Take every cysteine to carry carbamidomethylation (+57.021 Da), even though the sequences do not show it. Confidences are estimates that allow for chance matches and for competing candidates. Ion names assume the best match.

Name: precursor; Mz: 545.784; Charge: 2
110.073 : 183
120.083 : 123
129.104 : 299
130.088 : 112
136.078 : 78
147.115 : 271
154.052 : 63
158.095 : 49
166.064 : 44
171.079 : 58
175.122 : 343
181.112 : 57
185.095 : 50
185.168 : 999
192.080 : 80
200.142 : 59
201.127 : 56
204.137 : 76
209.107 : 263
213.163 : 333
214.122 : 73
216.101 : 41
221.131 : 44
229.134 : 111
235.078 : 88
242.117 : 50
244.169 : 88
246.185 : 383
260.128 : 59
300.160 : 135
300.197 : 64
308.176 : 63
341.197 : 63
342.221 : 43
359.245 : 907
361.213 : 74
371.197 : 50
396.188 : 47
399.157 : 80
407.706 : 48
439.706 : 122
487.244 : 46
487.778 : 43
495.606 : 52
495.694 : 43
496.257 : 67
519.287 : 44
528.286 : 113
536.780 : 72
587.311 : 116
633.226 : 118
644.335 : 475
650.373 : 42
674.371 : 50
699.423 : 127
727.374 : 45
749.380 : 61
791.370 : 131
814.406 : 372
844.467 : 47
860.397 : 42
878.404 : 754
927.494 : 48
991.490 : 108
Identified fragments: 147.115 (y1 +K), 246.185 (y2 +V), 361.213 (y3 +D), 587.311 (y5 +PE), 644.335 (y6 +G), 791.370 (y7 +M(ox)), 396.188 (y7 2+), 878.404 (y8 +S), 439.706 (y8 2+), 991.490 (y9 +L), 213.163 (b2 +VL), 300.197 (b3 +S), 129.104 (y1-H2O), 130.088 (y1-NH3), 727.374 (y7-CH4SO), 814.406 (y8-CH4SO), 860.397 (y8-H2O), 407.706 (y8-CH4SO 2+), 927.494 (y9-CH4SO), 487.244 (y9-H2O 2+), 185.168 (a2), 536.780 (precursor-H2O 2+), 201.127 (int. LS), 235.078 (int. SM(ox)), 399.157 (int. GPED)
Potential peptides:
1. VLSM(ox)GPEDVK (secure, 99%)
Modified residues: oxidation on M4
Formula: C46H79N11O17S
Intensity explained: 56%
Observed mass: 1089.553 Da
Order not fixed by the main ion series: P6-E7

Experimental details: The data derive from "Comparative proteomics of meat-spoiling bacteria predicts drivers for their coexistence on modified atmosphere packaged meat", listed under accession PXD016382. Sample conditions: material: bacterial cells; medium: meat simulation medium; time: exponential growth phase. Digestion protease: trypsin. Run on Q Exactive HF-X, fragmented with HCD.